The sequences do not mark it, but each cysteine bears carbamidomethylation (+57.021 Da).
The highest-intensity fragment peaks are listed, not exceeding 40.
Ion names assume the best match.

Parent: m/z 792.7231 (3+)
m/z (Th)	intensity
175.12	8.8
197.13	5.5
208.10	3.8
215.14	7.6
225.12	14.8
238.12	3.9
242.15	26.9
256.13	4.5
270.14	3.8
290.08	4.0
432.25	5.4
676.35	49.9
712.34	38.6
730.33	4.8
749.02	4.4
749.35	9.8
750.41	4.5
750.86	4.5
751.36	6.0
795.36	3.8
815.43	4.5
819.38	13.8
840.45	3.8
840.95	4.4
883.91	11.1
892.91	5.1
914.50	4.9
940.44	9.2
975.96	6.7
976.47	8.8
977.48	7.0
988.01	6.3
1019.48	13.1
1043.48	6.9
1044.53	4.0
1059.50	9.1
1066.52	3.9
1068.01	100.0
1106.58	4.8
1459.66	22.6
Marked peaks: 175.12: y1+ +R, 676.35: y5+, 750.86: y12++, 819.38: y13++ +H, 883.91: y14++ +E, 940.44: y15++ +L, 975.96: y16++ +A, 1019.48: y17++ +S, 1068.01: y18++ +P, 712.34: y18+++, 242.15: b2+ +LQ, 1059.50: y18-NH3++, 225.12: b2-NH3+, 238.12: int PSA-H2O, 256.13: int PSA, 751.36: y12++ M+1, 976.47: y16++ M+1
Matches:
- LQPSALEHYATSMRDPAFWR 90%
Modifications: none | Molecular formula: C107H158N30O30S | Calculated monoisotopic mass: 2375.1481 Da | Precursor error: -0.3 ppm | Share of listed intensity explained: 71% | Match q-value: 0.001 | Protein match: Uncharacterized protein (100118565, A0A7M6UW47) | Protein positions: 401-420 | Taxon: Nasonia vitripennis | Neutral mass: 2375.147 Da | Order taken from the database: L1-Q2, Y9-D15, P16-W19

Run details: Sample: Nasonia vitripennis. Digestion enzyme: trypsin. Measured on Q Exactive HF.